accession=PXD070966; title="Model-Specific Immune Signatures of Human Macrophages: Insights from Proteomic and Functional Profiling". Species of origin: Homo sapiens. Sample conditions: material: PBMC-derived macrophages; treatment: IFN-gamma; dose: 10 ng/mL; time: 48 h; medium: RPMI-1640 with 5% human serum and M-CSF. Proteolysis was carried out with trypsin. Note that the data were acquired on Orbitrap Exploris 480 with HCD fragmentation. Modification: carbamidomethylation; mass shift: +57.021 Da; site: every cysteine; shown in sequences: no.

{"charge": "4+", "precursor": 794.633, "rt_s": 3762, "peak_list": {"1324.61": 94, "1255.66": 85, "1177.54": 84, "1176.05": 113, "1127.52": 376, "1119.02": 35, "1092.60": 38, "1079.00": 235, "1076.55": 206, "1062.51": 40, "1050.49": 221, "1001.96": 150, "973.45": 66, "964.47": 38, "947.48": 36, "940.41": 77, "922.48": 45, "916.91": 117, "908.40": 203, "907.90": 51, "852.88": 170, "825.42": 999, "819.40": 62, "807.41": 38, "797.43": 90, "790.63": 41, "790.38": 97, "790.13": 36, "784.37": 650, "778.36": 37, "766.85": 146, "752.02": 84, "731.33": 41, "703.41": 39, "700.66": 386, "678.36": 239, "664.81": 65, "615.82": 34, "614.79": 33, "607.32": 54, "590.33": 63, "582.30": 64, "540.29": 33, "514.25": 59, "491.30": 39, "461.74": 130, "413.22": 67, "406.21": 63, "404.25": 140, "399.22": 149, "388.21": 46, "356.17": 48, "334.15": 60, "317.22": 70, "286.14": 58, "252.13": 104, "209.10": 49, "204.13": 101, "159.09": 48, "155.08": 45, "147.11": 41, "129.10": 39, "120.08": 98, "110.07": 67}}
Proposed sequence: DGLLAHAFPPGPGIQGDAHFDDDELWSLGK (confidence 99%)
Calculated monoisotopic mass: 3174.5047 Da; Cleavages seen: 23 of 29; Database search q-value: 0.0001; Order not fixed by the main ion series: D1-L3, L4-H6, G16-D17, D23-E24
Peaks accounted for: immonium H = 110.07, immonium F = 120.08, y1-H2O = 129.10, y1 = 147.11, int. PG = 155.08, immonium W = 159.09, y2 = 204.13, int. AH = 209.10, int. PPG = 252.13, b3 = 286.14, y3 = 317.22, int. HAF = 356.17, y4 = 404.25, int. PPGPG = 406.21, b8++ = 413.22, b9++ = 461.74, y5 = 590.33, b6 = 607.32, b13++ = 615.82, b7 = 678.36, y19+++ = 700.66, y6 = 703.41, y12++ = 731.33, y21+++ = 752.02, y13++ = 766.85, y22+++ = 784.37, precursor-H2O++++ = 790.13, precursor-NH3++++ = 790.38, precursor-NH3++++ 13C = 790.63, a8 = 797.43, b8-H2O = 807.41, b8 = 825.42, y15++ = 852.88, y16-H2O++ = 907.90, y16-NH3++ = 908.40, y16++ = 916.91, b9 = 922.48, y8 = 947.48, y17++ = 973.45, y18++ = 1001.96, y19++ = 1050.49, y9 = 1062.51, b11 = 1076.55, y20++ = 1079.00, y21-NH3++ = 1119.02, y21++ = 1127.52, y22++ = 1176.05, y10 = 1177.54, y11 = 1324.61